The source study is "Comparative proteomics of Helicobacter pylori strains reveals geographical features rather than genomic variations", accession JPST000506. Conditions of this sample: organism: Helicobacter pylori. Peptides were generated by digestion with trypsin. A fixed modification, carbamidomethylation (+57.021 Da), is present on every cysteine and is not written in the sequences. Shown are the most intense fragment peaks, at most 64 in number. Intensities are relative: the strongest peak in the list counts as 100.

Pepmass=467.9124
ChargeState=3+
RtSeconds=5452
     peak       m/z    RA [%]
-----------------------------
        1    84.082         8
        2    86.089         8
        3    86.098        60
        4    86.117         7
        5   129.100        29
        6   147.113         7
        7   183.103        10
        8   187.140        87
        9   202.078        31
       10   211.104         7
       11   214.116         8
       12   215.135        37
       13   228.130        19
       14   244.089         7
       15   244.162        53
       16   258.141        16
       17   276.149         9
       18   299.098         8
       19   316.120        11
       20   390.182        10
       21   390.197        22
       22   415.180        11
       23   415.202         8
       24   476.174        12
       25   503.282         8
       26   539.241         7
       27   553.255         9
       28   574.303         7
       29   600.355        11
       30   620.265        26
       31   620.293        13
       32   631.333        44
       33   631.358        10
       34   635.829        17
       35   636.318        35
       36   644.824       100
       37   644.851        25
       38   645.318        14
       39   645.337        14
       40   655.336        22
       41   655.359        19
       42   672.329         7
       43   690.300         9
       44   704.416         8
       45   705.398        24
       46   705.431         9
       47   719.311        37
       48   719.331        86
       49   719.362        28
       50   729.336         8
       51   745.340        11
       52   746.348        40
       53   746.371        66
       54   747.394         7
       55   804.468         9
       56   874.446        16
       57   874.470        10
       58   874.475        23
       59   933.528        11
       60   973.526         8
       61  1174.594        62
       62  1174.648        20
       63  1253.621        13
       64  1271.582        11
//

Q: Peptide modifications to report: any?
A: No.

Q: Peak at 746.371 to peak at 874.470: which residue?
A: The gap is 128.099, which matches lysine (K), residue mass 128.095.

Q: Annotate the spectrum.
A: K-NH3 immonium at 84.082, L/I immonium at 86.098, y1-H2O at 129.100, y1 at 147.113, b2-NH3 at 211.104, b2 at 228.130, int(DGA) at 244.089, y2-H2O at 258.141, y3 at 390.197, y4 at 503.282, y6 at 631.333, y12-H2O(2+) at 635.829, y12-NH3(2+) at 636.318, y12(2+) at 644.824, y7-NH3 at 729.336, y7 at 746.371, y8 at 874.470, y9 at 973.526, y11 at 1174.594

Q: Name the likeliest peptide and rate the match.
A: {"INSNVKDGAINEK": "confident, 99%"}

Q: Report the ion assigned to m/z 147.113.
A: m/z 147.113: y1, the last residue (K), charge 1+.

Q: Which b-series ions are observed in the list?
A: b2.